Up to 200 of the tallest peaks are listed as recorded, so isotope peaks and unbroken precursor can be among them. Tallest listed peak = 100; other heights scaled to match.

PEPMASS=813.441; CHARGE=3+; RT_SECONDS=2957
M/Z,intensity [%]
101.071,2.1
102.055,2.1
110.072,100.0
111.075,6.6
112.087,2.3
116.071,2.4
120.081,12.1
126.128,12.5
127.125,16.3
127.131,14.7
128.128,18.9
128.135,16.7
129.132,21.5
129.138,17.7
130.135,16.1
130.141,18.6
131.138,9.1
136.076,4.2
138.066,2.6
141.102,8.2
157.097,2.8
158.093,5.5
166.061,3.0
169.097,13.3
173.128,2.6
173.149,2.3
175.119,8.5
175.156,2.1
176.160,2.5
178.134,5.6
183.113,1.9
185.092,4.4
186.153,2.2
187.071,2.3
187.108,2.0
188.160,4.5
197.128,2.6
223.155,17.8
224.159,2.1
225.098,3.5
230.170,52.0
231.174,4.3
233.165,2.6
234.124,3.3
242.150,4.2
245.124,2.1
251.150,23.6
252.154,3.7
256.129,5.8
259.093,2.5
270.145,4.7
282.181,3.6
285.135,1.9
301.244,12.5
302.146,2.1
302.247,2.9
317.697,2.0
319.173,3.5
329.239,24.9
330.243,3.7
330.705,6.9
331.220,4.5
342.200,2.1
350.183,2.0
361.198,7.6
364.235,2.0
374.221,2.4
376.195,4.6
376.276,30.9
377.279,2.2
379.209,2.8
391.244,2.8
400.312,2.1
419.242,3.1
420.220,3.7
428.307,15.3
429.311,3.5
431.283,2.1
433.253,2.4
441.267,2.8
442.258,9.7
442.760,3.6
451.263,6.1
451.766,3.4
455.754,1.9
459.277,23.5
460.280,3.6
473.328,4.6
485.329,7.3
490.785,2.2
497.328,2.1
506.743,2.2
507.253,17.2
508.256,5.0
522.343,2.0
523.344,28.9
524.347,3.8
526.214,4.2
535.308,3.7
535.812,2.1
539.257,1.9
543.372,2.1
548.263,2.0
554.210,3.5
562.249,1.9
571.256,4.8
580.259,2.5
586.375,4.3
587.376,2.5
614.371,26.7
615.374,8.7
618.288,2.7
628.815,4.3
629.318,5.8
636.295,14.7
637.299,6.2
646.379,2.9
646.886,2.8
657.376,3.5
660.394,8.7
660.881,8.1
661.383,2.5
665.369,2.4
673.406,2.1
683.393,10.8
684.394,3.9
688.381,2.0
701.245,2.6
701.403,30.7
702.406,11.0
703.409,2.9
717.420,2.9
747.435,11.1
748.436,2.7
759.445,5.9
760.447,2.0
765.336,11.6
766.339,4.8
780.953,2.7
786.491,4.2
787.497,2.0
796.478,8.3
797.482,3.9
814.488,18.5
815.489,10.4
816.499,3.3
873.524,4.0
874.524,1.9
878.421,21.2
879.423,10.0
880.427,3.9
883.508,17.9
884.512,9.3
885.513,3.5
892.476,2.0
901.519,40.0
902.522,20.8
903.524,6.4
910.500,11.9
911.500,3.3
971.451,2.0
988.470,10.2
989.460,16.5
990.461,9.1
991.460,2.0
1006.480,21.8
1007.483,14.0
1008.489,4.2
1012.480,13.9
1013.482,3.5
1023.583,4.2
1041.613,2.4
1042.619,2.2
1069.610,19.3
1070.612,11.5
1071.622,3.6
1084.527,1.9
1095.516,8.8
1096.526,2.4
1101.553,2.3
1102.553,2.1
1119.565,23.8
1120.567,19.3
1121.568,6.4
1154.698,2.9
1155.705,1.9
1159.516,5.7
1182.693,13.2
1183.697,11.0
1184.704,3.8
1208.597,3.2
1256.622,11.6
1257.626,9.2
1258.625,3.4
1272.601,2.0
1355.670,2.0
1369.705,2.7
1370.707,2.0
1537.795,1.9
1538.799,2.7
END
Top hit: [TMT6plex]-VVGESLSPALHLQLEESTGSR
Estimated confidence: very strong
Molecular formula: C102[13C]4H177N28[15N]O36
Calculated mass: 2437.3016 Da
Bond coverage: 17 of 20
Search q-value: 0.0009
Taxon: Mus musculus
Measured neutral mass: 2437.301 Da
Order taken from the database: L6-S7, P8-A9, G19-S20
Interpreted peaks: 110.072 immonium H, 230.170 tag ion, 901.519 b7, 701.403 b5, 614.371 b4, 329.239 b1, 1119.565 y10, 251.150 internal-LH, 1006.480 y9, 129.132 reporter ion, 878.421 y8, 902.522 b7 isotope, 1069.610 b9, 1120.567 y10 isotope, 128.128 reporter ion, 130.141 reporter ion, 883.508 b7-H2O, 223.155 internal-LH-CO, 129.138 reporter ion, 507.253 y5, 128.135 reporter ion, 989.460 y9-NH3, 127.125 reporter ion, 130.135 reporter ion, 428.307 b2, 127.131 reporter ion, 636.295 y6, 1007.483 y9 isotope, 169.097 internal-PA, 1182.693 b10, 301.244 a1, 126.128 reporter ion, 1256.622 y11, 765.336 y7, 1070.612 b9 isotope, 702.406 b5 isotope, 1183.697 b10 isotope, 683.393 b5-H2O, 988.470 y9-H2O, 879.423 y8 isotope, 884.512 b7-H2O isotope, 1257.626 y11 isotope, 131.138 reporter ion, 990.461 y9-NH3 isotope, 615.374 b4 isotope, 175.119 y1, 796.478 b6-H2O, 141.102 internal-PA-CO, 485.329 b3, 111.075 immonium H isotope, 903.524 b7 2nd isotope, 1121.568 y10 2nd isotope, 637.299 y6 isotope, 256.129 internal-SPA, 629.318 y11++ isotope, 158.093 y1-NH3, 508.256 y5 isotope, 766.339 y7 isotope, 185.092 internal-SP, 628.815 y11++, 231.174 tag ion isotope, 586.375 a4, 1008.489 y9 2nd isotope, 242.150 internal-LQ, 873.524 a7, 797.482 b6-H2O isotope, 880.427 y8 2nd isotope, 684.394 b5-H2O isotope, 1184.704 b10 2nd isotope, 252.154 internal-LH isotope, 420.220 y4, 330.243 b1 isotope, 1071.622 b9 2nd isotope, 282.181 internal-PAL, 885.513 b7-H2O 2nd isotope, 429.311 b2 isotope, 319.173 y3, 1258.625 y11 2nd isotope, 419.242 internal-PALH, 703.409 b5 2nd isotope, 302.247 a1 isotope, 1154.698 a10, 379.209 internal-HLQ, 157.097 internal-VG, 1538.799 y14 isotope, 618.288 y6-H2O, 780.953 b13++, 1369.705 y12, 587.376 a4 isotope, 259.093 internal-EE, 1041.613 a9, 187.071 internal-GE, 112.087 immonium R-NH3, 1101.553 y10-H2O, 1042.619 a9 isotope, 102.055 immonium E, 400.312 a2, 302.146 y3-NH3, 224.159 internal-LH-CO isotope, 1102.553 y10-H2O isotope, 101.071 immonium Q, 673.406 a5, 245.124 y2-NH3, 1370.707 y12 isotope, 991.460 y9-NH3 2nd isotope, 364.235 internal-LHL, 1155.705 a10 isotope, 1537.795 y14, 874.524 a7 isotope

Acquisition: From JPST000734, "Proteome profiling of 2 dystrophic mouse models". The sample was obtained from Mus musculus. Recorded for this sample: strain: C57BL/6 background; material: tibialis anterior muscle; health: mixed: healthy and Duchenne muscular dystrophy models; multiplexed genotypes: wild type, mdx, mdx52 (3 mice each); fraction: IEF fraction 66. The digesting enzyme was trypsin. The instrument was Q Exactive, and the fragmentation method was HCD.